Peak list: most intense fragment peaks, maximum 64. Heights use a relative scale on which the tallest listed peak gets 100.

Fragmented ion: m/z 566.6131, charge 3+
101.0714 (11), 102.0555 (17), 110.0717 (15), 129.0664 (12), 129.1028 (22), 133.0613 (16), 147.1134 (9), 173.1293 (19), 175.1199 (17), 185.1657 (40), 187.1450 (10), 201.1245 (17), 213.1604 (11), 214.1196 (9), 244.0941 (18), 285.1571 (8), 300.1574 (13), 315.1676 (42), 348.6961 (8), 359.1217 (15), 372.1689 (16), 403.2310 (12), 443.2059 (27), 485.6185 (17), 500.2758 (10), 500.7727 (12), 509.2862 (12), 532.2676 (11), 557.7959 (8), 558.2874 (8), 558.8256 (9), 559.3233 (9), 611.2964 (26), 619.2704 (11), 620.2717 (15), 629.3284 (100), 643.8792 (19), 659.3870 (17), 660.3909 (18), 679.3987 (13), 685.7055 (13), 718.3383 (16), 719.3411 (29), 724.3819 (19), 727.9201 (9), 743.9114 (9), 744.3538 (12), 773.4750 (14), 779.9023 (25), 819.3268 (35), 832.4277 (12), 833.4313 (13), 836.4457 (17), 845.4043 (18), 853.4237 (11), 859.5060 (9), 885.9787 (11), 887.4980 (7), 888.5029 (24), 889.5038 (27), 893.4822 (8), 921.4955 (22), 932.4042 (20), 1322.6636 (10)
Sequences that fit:
1. SFHAPALETDPEVER (prob. 99%)
PTMs: none
Mass error: +6.9 ppm
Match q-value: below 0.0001
Species: Nitratidesulfovibrio vulgaris
Order not fixed by the main ion series: S1-H3, P5-A6, P11-E12, V13-E14
Annotated peaks:
101.0714 11 n/a
102.0555 17 imm E
110.0717 15 imm H
129.0664 12 n/a
129.1028 22 n/a
133.0613 16 n/a
147.1134 9 n/a
173.1293 19 n/a
175.1199 17 y(1)
185.1657 40 n/a
187.1450 10 n/a
201.1245 17 n/a
213.1604 11 n/a
214.1196 9 n/a
244.0941 18 n/a
285.1571 8 n/a
300.1574 13 n/a
315.1676 42 y(5)^2
348.6961 8 n/a
359.1217 15 n/a
372.1689 16 b(3)
403.2310 12 y(3)
443.2059 27 b(4)
485.6185 17 n/a
500.2758 10 n/a
500.7727 12 n/a
509.2862 12 n/a
532.2676 11 n/a
557.7959 8 n/a
558.2874 8 n/a
558.8256 9 n/a
559.3233 9 n/a
611.2964 26 b(6)
619.2704 11 n/a
620.2717 15 n/a
629.3284 100 y(5)
643.8792 19 n/a
659.3870 17 n/a
660.3909 18 n/a
679.3987 13 n/a
685.7055 13 n/a
718.3383 16 n/a
719.3411 29 n/a
724.3819 19 b(7)
727.9201 9 n/a
743.9114 9 n/a
744.3538 12 y(6)
773.4750 14 n/a
779.9023 25 n/a
819.3268 35 n/a
832.4277 12 n/a
833.4313 13 n/a
836.4457 17 n/a
845.4043 18 y(7)
853.4237 11 b(8)
859.5060 9 n/a
885.9787 11 n/a
887.4980 7 n/a
888.5029 24 n/a
889.5038 27 n/a
893.4822 8 n/a
921.4955 22 n/a
932.4042 20 n/a
1322.6636 10 n/a

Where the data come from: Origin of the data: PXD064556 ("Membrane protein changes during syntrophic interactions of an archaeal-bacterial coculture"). Species in the dataset: Nitratidesulfovibrio vulgaris str. Hildenborough and Methanococcus maripaludis S2. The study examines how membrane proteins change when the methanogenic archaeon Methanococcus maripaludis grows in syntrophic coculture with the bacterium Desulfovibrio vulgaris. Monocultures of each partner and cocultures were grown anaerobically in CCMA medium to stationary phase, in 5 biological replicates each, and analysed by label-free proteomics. The digest was prepared with trypsin. Run on Orbitrap Exploris 480, fragmented with HCD.